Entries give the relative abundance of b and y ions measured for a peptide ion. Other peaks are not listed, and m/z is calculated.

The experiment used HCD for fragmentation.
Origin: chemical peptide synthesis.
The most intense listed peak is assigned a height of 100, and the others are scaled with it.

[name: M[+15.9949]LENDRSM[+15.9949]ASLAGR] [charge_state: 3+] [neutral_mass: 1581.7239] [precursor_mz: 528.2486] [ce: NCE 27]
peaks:
	Mz=232.140 int=1 label=y2
	Mz=261.127 int=14 label=b2
	Mz=303.178 int=6 label=y3
	Mz=390.169 int=7 label=b3
	Mz=416.262 int=5 label=y4
	Mz=482.753 int=6 label=y9^2
	Mz=503.294 int=8 label=y5
	Mz=505.208 int=3 label=b8^2
	Mz=540.267 int=9 label=y10^2
	Mz=574.331 int=6 label=y6
	Mz=597.288 int=40 label=y11^2
	Mz=661.810 int=100 label=y12^2
	Mz=718.352 int=20 label=y13^2

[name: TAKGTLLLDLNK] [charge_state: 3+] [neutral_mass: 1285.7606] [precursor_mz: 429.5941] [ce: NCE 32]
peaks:
	Mz=147.113 int=16 label=y1
	Mz=173.092 int=5 label=b2
	Mz=245.137 int=3 label=y4^2
	Mz=261.156 int=64 label=y2
	Mz=301.187 int=4 label=b3
	Mz=301.679 int=5 label=y5^2
	Mz=358.208 int=6 label=b4
	Mz=374.240 int=50 label=y3
	Mz=459.256 int=25 label=b5
	Mz=489.267 int=100 label=y4
	Mz=557.845 int=1 label=y10^2
	Mz=572.340 int=99 label=b6
	Mz=602.351 int=100 label=y5
	Mz=685.424 int=26 label=b7
	Mz=715.435 int=16 label=y6

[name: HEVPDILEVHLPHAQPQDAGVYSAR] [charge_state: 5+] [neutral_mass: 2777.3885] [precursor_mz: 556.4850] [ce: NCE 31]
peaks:
	Mz=175.119 int=12 label=y1
	Mz=246.156 int=7 label=y2
	Mz=248.629 int=12 label=y4^2
	Mz=267.109 int=19 label=b2
	Mz=298.164 int=2 label=y5^2
	Mz=333.188 int=38 label=y3
	Mz=366.177 int=19 label=b3
	Mz=402.716 int=3 label=b7^2
	Mz=467.237 int=3 label=b8^2
	Mz=496.251 int=100 label=y4
	Mz=506.268 int=2 label=b13^3
	Mz=529.947 int=1 label=b14^3
	Mz=572.634 int=17 label=b15^3
	Mz=578.257 int=9 label=b5
	Mz=585.301 int=10 label=b10^2
	Mz=595.320 int=7 label=y5
	Mz=604.985 int=2 label=b16^3
	Mz=641.843 int=7 label=b11^2
	Mz=647.671 int=7 label=b17^3
	Mz=652.341 int=21 label=y6
	Mz=686.013 int=33 label=b18^3
	Mz=691.341 int=10 label=b6
	Mz=709.692 int=9 label=b19^3
	Mz=723.378 int=4 label=y7
	Mz=728.699 int=16 label=b20^3
	Mz=758.899 int=4 label=b13^2
	Mz=794.418 int=6 label=b14^2
	Mz=804.425 int=4 label=b7
	Mz=838.405 int=2 label=y8
	Mz=858.447 int=22 label=b15^2
	Mz=933.468 int=5 label=b8
	Mz=1032.536 int=4 label=b9
	Mz=1092.545 int=1 label=b20^2
	Mz=1169.595 int=1 label=b10
	Mz=1282.679 int=3 label=b11

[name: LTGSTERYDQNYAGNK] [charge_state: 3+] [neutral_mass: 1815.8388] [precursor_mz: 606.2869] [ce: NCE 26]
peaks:
	Mz=215.139 int=14 label=b2
	Mz=318.177 int=2 label=y3
	Mz=389.214 int=2 label=y4
	Mz=552.278 int=1 label=y5
	Mz=614.789 int=1 label=y10^2
	Mz=666.321 int=1 label=y6
	Mz=679.310 int=2 label=y11^2
	Mz=729.834 int=5 label=y12^2
	Mz=773.350 int=7 label=y13^2
	Mz=794.379 int=3 label=y7
	Mz=801.861 int=100 label=y14^2
	Mz=852.385 int=50 label=y15^2

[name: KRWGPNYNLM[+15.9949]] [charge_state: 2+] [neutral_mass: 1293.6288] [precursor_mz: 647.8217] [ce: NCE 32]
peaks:
	Mz=166.053 int=100 label=y1
	Mz=279.137 int=56 label=y2
	Mz=285.203 int=16 label=b2
	Mz=370.204 int=4 label=b6^2
	Mz=393.180 int=8 label=y3
	Mz=451.735 int=13 label=b7^2
	Mz=471.283 int=5 label=b3
	Mz=508.757 int=49 label=b8^2
	Mz=528.304 int=10 label=b4
	Mz=556.244 int=2 label=y4
	Mz=565.299 int=31 label=b9^2
	Mz=625.357 int=3 label=b5
	Mz=739.400 int=27 label=b6
	Mz=767.339 int=3 label=y6
	Mz=824.361 int=2 label=y7
	Mz=902.463 int=26 label=b7
	Mz=1010.440 int=3 label=y8
	Mz=1016.506 int=62 label=b8
	Mz=1129.590 int=13 label=b9

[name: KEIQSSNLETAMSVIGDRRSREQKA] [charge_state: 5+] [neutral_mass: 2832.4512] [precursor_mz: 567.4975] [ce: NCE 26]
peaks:
	Mz=240.133 int=2 label=y6^3
	Mz=250.147 int=2 label=b4^2
	Mz=258.145 int=1 label=b2
	Mz=293.663 int=2 label=b5^2
	Mz=344.200 int=3 label=y8^3
	Mz=371.229 int=6 label=b3
	Mz=394.201 int=2 label=b7^2
	Mz=450.743 int=5 label=b8^2
	Mz=499.287 int=8 label=b4
	Mz=501.278 int=5 label=y13^3
	Mz=515.264 int=2 label=b9^2
	Mz=515.797 int=8 label=y8^2
	Mz=544.958 int=11 label=y14^3
	Mz=568.637 int=21 label=y15^3
	Mz=586.320 int=7 label=b5
	Mz=602.320 int=100 label=y16^3
	Mz=645.334 int=79 label=y17^3
	Mz=673.352 int=5 label=b6
	Mz=683.029 int=24 label=y18^3
	Mz=721.043 int=21 label=y19^3
	Mz=750.054 int=4 label=y20^3
	Mz=751.413 int=2 label=y13^2
	Mz=779.064 int=3 label=y21^3
	Mz=787.394 int=20 label=b7
	Mz=816.419 int=1 label=b15^2
	Mz=816.934 int=1 label=y14^2
	Mz=852.452 int=1 label=y15^2
	Mz=900.479 int=5 label=b8

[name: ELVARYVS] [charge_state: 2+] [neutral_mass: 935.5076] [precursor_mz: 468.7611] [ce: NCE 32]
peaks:
	Mz=106.050 int=14 label=y1
	Mz=205.118 int=3 label=y2
	Mz=243.134 int=16 label=b2
	Mz=347.698 int=1 label=y6^2
	Mz=524.283 int=14 label=y4
	Mz=569.341 int=5 label=b5
	Mz=595.320 int=85 label=y5
	Mz=694.388 int=100 label=y6
	Mz=732.404 int=8 label=b6
	Mz=807.472 int=5 label=y7
	Mz=831.472 int=2 label=b7

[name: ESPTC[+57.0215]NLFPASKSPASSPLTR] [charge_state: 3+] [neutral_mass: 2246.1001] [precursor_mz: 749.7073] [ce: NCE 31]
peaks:
	Mz=175.119 int=5 label=y1
	Mz=217.082 int=6 label=b2
	Mz=276.167 int=2 label=y2
	Mz=287.171 int=2 label=y5^2
	Mz=366.206 int=3 label=y7^2
	Mz=414.732 int=20 label=y8^2
	Mz=458.248 int=6 label=y9^2
	Mz=486.303 int=12 label=y4
	Mz=522.296 int=5 label=y10^2
	Mz=565.812 int=6 label=y11^2
	Mz=573.336 int=9 label=y5
	Mz=601.330 int=4 label=y12^2
	Mz=649.857 int=69 label=y13^2
	Mz=660.367 int=21 label=y6
	Mz=723.391 int=35 label=y14^2
	Mz=731.405 int=15 label=y7
	Mz=779.933 int=6 label=y15^2
	Mz=802.340 int=3 label=b7
	Mz=828.457 int=100 label=y8
	Mz=836.954 int=13 label=y16^2
	Mz=915.489 int=51 label=y9
	Mz=916.970 int=16 label=y17^2
	Mz=949.408 int=1 label=b8
	Mz=967.494 int=12 label=y18^2
	Mz=1016.020 int=15 label=y19^2
	Mz=1043.584 int=6 label=y10
	Mz=1059.536 int=1 label=y20^2
	Mz=1130.616 int=7 label=y11
	Mz=1201.654 int=5 label=y12
	Mz=1298.706 int=26 label=y13
	Mz=1445.775 int=4 label=y14

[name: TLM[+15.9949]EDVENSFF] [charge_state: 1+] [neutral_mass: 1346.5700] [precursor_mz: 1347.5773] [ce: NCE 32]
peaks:
	Mz=166.086 int=4 label=y1
	Mz=215.139 int=17 label=b2
	Mz=313.155 int=8 label=y2
	Mz=362.174 int=37 label=b3
	Mz=514.230 int=3 label=y4
	Mz=606.244 int=100 label=b5
	Mz=643.272 int=4 label=y5
	Mz=705.312 int=29 label=b6
	Mz=742.341 int=3 label=y6
	Mz=834.355 int=13 label=b7
	Mz=948.398 int=4 label=b8
	Mz=1035.430 int=4 label=b9

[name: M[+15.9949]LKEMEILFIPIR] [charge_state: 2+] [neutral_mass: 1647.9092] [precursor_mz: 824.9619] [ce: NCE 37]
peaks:
	Mz=175.119 int=36 label=y1
	Mz=261.127 int=12 label=b2
	Mz=385.256 int=57 label=y3
	Mz=498.340 int=24 label=y4
	Mz=518.264 int=14 label=b4
	Mz=645.408 int=37 label=y5
	Mz=694.902 int=12 label=y11^2
	Mz=758.492 int=52 label=y6
	Mz=778.347 int=6 label=b6
	Mz=871.576 int=45 label=y7
	Mz=1000.619 int=58 label=y8
	Mz=1131.659 int=91 label=y9
	Mz=1260.702 int=100 label=y10
	Mz=1388.797 int=41 label=y11

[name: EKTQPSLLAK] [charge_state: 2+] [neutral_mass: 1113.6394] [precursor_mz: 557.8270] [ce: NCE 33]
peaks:
	Mz=147.113 int=38 label=y1
	Mz=218.150 int=26 label=y2
	Mz=258.145 int=16 label=b2
	Mz=331.234 int=13 label=y3
	Mz=359.193 int=10 label=b3
	Mz=444.318 int=5 label=y4
	Mz=487.251 int=3 label=b4
	Mz=493.306 int=10 label=y9^2
	Mz=531.350 int=7 label=y5
	Mz=628.403 int=100 label=y6
	Mz=756.461 int=9 label=y7
	Mz=784.420 int=4 label=b7
	Mz=857.509 int=50 label=y8
	Mz=897.504 int=3 label=b8

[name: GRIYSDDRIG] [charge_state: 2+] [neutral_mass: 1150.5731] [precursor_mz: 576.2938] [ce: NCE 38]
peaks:
	Mz=189.123 int=12 label=y2
	Mz=214.130 int=29 label=b2
	Mz=327.214 int=5 label=b3
	Mz=345.224 int=59 label=y3
	Mz=460.251 int=100 label=y4
	Mz=482.236 int=37 label=b8^2
	Mz=490.277 int=15 label=b4
	Mz=547.783 int=7 label=y9^2
	Mz=575.278 int=7 label=y5
	Mz=577.309 int=10 label=b5
	Mz=662.310 int=34 label=y6
	Mz=692.336 int=71 label=b6
	Mz=807.363 int=39 label=b7
	Mz=825.374 int=54 label=y7
	Mz=938.458 int=29 label=y8

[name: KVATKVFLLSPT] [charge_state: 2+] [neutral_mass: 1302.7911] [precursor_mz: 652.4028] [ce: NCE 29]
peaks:
	Mz=217.118 int=100 label=y2
	Mz=228.171 int=3 label=b2
	Mz=299.208 int=1 label=b3
	Mz=304.150 int=24 label=y3
	Mz=400.255 int=2 label=b4
	Mz=500.831 int=1 label=b9^2
	Mz=528.350 int=2 label=b5
	Mz=544.347 int=4 label=b10^2
	Mz=592.874 int=3 label=b11^2
	Mz=627.419 int=3 label=b6
	Mz=774.487 int=4 label=b7
	Mz=887.571 int=5 label=b8
	Mz=1000.655 int=17 label=b9
	Mz=1076.635 int=5 label=y10
	Mz=1087.687 int=29 label=b10
	Mz=1175.703 int=2 label=y11